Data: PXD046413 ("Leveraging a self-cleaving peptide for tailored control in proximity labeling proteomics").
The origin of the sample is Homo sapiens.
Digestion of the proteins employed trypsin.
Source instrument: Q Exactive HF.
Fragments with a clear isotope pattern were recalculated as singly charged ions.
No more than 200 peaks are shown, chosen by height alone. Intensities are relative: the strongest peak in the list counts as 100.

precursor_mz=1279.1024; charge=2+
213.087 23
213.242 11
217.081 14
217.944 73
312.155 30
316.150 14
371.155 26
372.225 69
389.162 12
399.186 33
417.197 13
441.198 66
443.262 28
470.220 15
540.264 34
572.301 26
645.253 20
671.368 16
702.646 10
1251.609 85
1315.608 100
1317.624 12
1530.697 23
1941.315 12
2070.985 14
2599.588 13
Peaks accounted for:
internal PD	213.09
b2	217.08
internal PDV	312.16
b3	316.15
y4	372.23
b4-H2O	399.19
b4	417.20
internal PDVE	441.20
y5	443.26
b5-H2O	470.22
internal PDVEV	540.26
y6	572.30
internal PGM[Oxidation]EVD	645.25
y7	671.37
y13-CH4SO	1251.61
y13	1315.61
y15	1530.70
Likeliest peptide: TDVTAPDVEVSQPGM[Oxidation]EVDVEAPGAK (confidence 0.90)
Modifications: oxidation on M15 | Molecular formula: C107H173N27O43S | Calculated monoisotopic mass: 2556.1901 Da | Precursor mass error: +0.0 ppm | Matched intensity: 77% | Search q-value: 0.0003 | Order not fixed by the main ion series: T1-D2, A5-V10, S11-Q12, P13-D18, P22-K25